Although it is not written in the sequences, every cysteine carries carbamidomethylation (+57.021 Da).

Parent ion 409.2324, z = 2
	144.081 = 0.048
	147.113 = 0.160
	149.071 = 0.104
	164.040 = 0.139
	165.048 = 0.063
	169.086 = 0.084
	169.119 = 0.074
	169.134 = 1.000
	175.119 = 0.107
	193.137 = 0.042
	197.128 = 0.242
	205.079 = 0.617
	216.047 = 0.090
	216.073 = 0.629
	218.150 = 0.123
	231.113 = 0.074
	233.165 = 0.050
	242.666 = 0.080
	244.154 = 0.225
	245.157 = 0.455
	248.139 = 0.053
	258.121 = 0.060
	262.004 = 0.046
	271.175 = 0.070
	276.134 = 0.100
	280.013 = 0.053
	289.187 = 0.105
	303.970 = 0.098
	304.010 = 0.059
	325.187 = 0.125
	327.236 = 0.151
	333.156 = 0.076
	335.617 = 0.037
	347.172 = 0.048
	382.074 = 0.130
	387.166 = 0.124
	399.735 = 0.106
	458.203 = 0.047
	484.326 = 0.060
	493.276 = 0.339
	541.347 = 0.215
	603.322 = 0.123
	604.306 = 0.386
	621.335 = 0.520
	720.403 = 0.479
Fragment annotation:
147.113  y(1) +K
218.150  y(2) +A
289.187  y(3) +A
493.276  y(5) +GF
621.335  y(6) +Q
720.403  y(7) +V
197.128  b(2) +PV
325.187  b(3) +Q
271.175  y(3)-18
604.306  y(6)-17
169.134  a(2)
276.134  internal GFA
333.156  internal QGF
347.172  internal GFAA
Candidate sequences:
* PVQGFAAK (0.99)
Mods: none; Bonds covered: 6 of 7; Observed mass: 816.450 Da; Residues whose order the peaks leave open: G4-F5

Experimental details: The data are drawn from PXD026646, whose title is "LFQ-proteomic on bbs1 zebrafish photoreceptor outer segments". The sample derives from Danio rerio. Recorded for this sample: material: photoreceptor outer segments (retina); genotype: wild type sibling; time: adult, 5 months; extract: sucrose gradient enriched outer segments. Proteolysis was carried out with trypsin. Peptides were fragmented with HCD and the spectra were recorded on Q Exactive HF.